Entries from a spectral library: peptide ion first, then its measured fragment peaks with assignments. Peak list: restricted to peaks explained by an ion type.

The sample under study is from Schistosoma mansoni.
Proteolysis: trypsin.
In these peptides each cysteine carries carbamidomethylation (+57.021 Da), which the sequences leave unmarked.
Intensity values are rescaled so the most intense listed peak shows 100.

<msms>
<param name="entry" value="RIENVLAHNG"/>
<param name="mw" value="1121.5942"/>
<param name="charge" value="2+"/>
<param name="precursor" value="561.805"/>
<mz_values>796.47 110.07 768.47 725.43 86.10 612.35 697.44 327.14 87.06 102.06 173.06 310.11 84.04 513.28 209.10 584.35 190.08 252.11 933.52 181.11</mz_values>
<intensity_values>100.0 91.3 44.5 29.5 24.5 20.1 15.0 12.4 8.1 6.2 5.9 5.7 5.5 5.4 5.3 5.1 4.5 4.2 3.0 2.8</intensity_values>
<annotation>"b7" "imm(H)" "a7" "b6" "imm(L/I)" "b5" "a6" "y3" "imm(N)" "imm(E)" "y2-NH3" "y3-NH3" "imm(E-H2O)" "b4" "int(AH)" "a5" "y2" "int(HN)" "b8" "int(AH-CO)"</annotation>
</msms>
Conf.: confident